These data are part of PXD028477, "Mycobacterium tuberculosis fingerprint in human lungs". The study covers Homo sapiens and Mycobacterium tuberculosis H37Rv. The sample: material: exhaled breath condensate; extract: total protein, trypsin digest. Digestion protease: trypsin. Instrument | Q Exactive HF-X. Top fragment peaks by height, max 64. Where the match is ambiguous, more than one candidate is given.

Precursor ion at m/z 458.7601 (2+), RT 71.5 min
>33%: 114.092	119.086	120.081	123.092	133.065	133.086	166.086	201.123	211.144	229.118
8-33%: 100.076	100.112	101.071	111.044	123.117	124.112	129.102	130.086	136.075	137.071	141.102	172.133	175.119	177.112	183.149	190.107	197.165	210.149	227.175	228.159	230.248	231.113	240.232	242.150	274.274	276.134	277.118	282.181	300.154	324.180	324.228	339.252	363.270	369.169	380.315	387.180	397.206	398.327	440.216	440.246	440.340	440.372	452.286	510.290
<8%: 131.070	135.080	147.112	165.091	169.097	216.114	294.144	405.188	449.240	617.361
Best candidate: DLAPLLQF
Conf.: 99%
Mods: none
Elemental formula: C44H69N9O12
Share of listed intensity explained: 31%
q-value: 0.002
Protein match: Putative L-lactate dehydrogenase (lldD, P9WND5)
Protein's organism: Mycobacterium tuberculosis
Termini: one end was not made by the enzyme
Stretches of unproven order: D1-L2
Explained peaks:
101.07 → Imm-Q
120.08 → Imm-F
166.09 → y1
201.12 → a2
229.12 → b2
276.13 → y2-H2O
277.12 → y2-NH3
282.18 → internal LAP
294.14 → y2
300.15 → b3
324.23 → internal PLL
397.21 → b4
452.29 → internal PLLQ
510.29 → b5
617.36 → y5